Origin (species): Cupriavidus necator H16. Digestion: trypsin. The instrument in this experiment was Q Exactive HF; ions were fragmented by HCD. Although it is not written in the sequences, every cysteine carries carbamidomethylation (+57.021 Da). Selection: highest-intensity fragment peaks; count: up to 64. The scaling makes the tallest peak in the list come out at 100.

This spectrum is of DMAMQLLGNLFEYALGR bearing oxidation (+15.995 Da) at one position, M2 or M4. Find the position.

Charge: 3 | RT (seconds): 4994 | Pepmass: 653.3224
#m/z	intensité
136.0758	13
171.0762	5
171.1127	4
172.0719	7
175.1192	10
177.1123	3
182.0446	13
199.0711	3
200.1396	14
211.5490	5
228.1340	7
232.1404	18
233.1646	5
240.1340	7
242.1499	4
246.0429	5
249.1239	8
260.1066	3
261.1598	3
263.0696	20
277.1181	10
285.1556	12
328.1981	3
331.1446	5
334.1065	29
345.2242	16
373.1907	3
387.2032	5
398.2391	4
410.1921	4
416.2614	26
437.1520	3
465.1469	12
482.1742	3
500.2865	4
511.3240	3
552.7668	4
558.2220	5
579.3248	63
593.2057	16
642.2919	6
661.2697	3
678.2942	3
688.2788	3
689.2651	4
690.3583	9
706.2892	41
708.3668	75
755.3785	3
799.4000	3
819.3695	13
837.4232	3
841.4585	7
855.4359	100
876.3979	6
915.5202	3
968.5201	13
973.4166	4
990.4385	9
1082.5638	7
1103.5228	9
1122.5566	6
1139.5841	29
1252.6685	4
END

The modification sits at M2, so the peptide is DM[Oxidation]AMQLLGNLFEYALGR. Agreement with b2+ at 263.0696 and b3+ at 334.1065 is found for M2 but not for M4.

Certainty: 0.99
Peaks accounted for: 136.0758 -> Imm-Y; 171.1127 -> int LG; 172.0719 -> int GN; 175.1192 -> y1+; 199.0711 -> b2-CH4SO+; 200.1396 -> int NL-CO; 228.1340 -> int NL; 232.1404 -> y2+; 233.1646 -> int LF-CO; 242.1499 -> int QL; 249.1239 -> int FE-CO; 260.1066 -> int MQ; 261.1598 -> int LF; 263.0696 -> b2+; 277.1181 -> int FE; 285.1556 -> int LGN; 328.1981 -> y3-NH3+; 331.1446 -> int AMQ; 334.1065 -> b3+; 345.2242 -> y3+; 373.1907 -> int MQL; 398.2391 -> int LLGN; 416.2614 -> y4+; 437.1520 -> a4+; 465.1469 -> b4+; 579.3248 -> y5+; 593.2057 -> b5+; 642.2919 -> b6-CH4SO+; 678.2942 -> a6+; 688.2788 -> b6-H2O+; 689.2651 -> b6-NH3+; 690.3583 -> y6-H2O+; 706.2892 -> b6+; 708.3668 -> y6+; 755.3785 -> b7-CH4SO+; 819.3695 -> b7+; 837.4232 -> y7-H2O+; 855.4359 -> y7+; 876.3979 -> b8+; 968.5201 -> y8+; 973.4166 -> b9-NH3+; 990.4385 -> b9+; 1082.5638 -> y9+; 1103.5228 -> b10+; 1122.5566 -> y10-NH3+; 1139.5841 -> y10+; 1252.6685 -> y11+